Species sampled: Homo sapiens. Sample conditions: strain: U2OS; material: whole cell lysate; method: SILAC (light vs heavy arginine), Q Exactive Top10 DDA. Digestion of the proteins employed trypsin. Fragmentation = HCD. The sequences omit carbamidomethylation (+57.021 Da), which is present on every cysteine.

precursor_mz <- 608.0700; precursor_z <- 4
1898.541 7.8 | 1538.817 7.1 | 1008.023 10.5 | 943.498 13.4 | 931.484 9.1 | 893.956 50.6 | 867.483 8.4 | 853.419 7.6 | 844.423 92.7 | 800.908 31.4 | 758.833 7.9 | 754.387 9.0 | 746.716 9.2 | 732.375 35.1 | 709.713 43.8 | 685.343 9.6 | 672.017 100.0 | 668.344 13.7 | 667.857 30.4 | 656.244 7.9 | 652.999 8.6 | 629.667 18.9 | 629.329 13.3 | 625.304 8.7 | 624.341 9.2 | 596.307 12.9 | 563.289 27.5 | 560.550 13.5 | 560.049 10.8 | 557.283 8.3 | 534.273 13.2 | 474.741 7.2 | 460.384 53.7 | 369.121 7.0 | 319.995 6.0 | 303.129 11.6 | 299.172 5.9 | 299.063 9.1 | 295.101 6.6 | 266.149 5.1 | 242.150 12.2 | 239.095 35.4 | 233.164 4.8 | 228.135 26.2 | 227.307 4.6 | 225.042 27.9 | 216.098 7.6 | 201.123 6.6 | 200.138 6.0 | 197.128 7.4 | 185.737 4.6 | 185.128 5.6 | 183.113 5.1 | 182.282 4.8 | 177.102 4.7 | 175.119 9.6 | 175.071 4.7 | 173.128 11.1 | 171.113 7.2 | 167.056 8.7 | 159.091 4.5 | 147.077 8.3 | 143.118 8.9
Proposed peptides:
* SSQIGAVVSHQ(+0.98)SSVIPDREYLR, 90%
Mods: deamidation on Q11; Formula: C104H169N31O36; Calculated mass: 2428.2347 Da; Precursor error: +6.7 ppm; Explained intensity: 61%; Organism: Homo sapiens
Fragment matches:
175.119,y1
474.741,y7(2+)
624.341,y10(2+)
667.857,y11(2+)
732.375,y12(2+)
800.908,y13(2+)
534.273,y13(3+)
844.423,y14(2+)
563.289,y14(3+)
893.956,y15(2+)
596.307,y15(3+)
943.498,y16(2+)
629.329,y16(3+)
672.017,y18(3+)
709.713,y19(3+)
175.071,b2
303.129,b3
147.077,a2
143.118,IG-28 internal
171.113,IG internal
216.098,SQ internal
228.135,GAV internal
242.150,QI internal
299.172,QIG internal
629.667,y16(3+) M+1